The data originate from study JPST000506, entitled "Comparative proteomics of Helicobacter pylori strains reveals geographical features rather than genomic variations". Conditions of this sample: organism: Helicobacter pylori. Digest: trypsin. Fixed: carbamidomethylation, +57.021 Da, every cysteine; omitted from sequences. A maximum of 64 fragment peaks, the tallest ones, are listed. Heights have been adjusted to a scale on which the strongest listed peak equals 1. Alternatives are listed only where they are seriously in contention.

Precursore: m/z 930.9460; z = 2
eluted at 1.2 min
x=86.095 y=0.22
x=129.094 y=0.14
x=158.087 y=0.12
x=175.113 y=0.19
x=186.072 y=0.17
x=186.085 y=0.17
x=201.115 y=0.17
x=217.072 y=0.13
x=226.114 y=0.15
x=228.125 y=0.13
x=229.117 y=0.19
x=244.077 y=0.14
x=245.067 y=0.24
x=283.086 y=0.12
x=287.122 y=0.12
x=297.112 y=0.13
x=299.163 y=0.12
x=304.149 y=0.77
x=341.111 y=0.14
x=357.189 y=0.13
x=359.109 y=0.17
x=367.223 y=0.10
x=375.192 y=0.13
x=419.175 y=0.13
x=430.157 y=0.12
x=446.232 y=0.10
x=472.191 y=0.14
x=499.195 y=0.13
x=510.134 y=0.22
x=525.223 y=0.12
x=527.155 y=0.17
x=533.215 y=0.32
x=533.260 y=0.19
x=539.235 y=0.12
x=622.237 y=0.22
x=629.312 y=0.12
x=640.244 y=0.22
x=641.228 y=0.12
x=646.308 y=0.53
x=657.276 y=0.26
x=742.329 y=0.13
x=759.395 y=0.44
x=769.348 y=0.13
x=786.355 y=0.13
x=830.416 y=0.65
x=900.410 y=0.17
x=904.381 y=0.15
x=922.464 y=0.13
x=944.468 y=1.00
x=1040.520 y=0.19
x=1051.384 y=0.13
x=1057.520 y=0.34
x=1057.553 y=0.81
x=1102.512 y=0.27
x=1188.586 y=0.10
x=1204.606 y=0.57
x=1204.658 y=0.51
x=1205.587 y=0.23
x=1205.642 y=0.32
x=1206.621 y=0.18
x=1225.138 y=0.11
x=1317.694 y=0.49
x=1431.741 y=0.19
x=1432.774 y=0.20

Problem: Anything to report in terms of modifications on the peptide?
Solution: No, nothing to report.

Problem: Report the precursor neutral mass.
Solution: Neutral mass: 1859.877 Da; formula: (m/z − 1.00728) × 2.

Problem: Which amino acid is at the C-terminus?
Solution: Arginine, symbol R.

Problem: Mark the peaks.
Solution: y4 at 533.215, y5 at 646.308, y6 at 759.395, y7 at 830.416, y8 at 944.468, y9 at 1057.553, y10 at 1204.606, y11 at 1317.694, y12 at 1431.741, b2 at 186.085, b4 at 430.157, b6 at 657.276, b10 at 1102.512, y9-NH3 at 1040.520, b6-NH3 at 640.244, b8-NH3 at 900.410, int(FLNA) at 446.232, immonium L/I at 86.095

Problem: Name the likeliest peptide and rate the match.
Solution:
- NADENLFLNALLNDER [high]

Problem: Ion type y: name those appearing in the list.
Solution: y4, y5, y6, y7, y8, y9, y10, y11 and y12.

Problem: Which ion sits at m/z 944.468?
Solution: m/z 944.468, ion y8, the last 8 residues (NALLNDER), charge 1+.

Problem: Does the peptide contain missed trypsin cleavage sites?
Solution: Missed sites: 0.